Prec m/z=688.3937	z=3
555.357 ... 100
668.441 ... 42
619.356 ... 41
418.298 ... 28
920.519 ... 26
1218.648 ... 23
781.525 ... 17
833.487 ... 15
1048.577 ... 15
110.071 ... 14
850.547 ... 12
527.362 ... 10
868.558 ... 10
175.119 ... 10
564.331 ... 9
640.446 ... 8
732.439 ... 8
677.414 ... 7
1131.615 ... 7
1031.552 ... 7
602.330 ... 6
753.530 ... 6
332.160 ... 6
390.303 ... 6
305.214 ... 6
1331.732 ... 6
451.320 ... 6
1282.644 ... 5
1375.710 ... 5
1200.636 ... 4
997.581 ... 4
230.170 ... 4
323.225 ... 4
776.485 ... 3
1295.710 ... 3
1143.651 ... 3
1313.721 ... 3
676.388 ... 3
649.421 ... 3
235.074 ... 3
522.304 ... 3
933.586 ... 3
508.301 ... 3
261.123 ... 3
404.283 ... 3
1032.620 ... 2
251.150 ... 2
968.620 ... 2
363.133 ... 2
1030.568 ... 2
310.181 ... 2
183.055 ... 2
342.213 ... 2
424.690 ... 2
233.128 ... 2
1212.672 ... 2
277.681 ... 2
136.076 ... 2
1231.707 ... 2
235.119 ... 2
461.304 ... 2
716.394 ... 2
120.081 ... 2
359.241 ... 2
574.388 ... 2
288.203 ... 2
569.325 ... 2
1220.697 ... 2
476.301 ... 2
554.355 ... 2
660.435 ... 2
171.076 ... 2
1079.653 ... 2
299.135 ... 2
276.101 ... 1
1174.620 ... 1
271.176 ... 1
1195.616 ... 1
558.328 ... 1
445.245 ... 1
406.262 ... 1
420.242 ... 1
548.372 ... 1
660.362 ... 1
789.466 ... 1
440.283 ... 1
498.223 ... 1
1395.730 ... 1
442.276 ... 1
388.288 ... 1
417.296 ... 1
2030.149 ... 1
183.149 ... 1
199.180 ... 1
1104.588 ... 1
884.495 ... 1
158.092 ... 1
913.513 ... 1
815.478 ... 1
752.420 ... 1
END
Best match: [TMTpro]-IHLISM[Oxidation]QSTIPYALR
P(correct): 0.99
Theoretical neutral mass: 2062.1570 Da; Mass error: +1.1 ppm; Intensity explained: 81%; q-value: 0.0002; Species: Mus musculus
Peak annotations: imm(H) at 110.071; imm(Y) at 136.076; y1-NH3 at 158.092; y1 at 175.119; PY-CO internal at 233.128; SM[Oxidation] internal at 235.074; HL internal at 251.150; PY internal at 261.123; y2-NH3 at 271.176; M[Oxidation]Q internal at 276.101; y2 at 288.203; tag ion at 305.214; y5++ at 310.181; PYA internal at 332.160; y3-NH3 at 342.213; y3 at 359.241; SM[Oxidation]Q internal at 363.133; a1 at 390.303; b1 at 418.298; IPYA internal at 445.245; b6++ at 508.301; y4 at 522.304; a2 at 527.362; b2 at 555.357; y5-NH3 at 602.330; y5 at 619.356; a3 at 640.446; b3 at 668.441; y6 at 732.439; a4 at 753.530; b4 at 781.525; y7-H2O at 815.478; y7 at 833.487; b5-H2O at 850.547; b5 at 868.558; y8 at 920.519; b6-H2O at 997.581; y9-H2O at 1030.568; y9-NH3 at 1031.552; y9 at 1048.577; b7-CH4SO at 1079.653; y10-CH4SO at 1131.615; b7 at 1143.651; y10 at 1195.616; b8-H2O at 1212.672; y11-CH4SO at 1218.648; y11 at 1282.644; b9-H2O at 1313.721; b9 at 1331.732; y12 at 1395.730

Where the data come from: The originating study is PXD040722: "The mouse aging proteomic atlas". The sample was prepared from Mus musculus. Tissue pulverised in liquid nitrogen; whole-tissue lysate in Laemmli buffer or low-soluble fraction after SDS/water washes; S-Trap trypsin digestion, TMT16plex labelling, high-pH RP fractionation; nano-LC C18 on Orbitrap Fusion Lumos, positive DDA. Conditions of this sample: strain: C57BL/6J; genotype: wild type; mixed in run: ages 6, 15, 24 and 30 months. Enzyme: trypsin. Instrument: Orbitrap Fusion Lumos.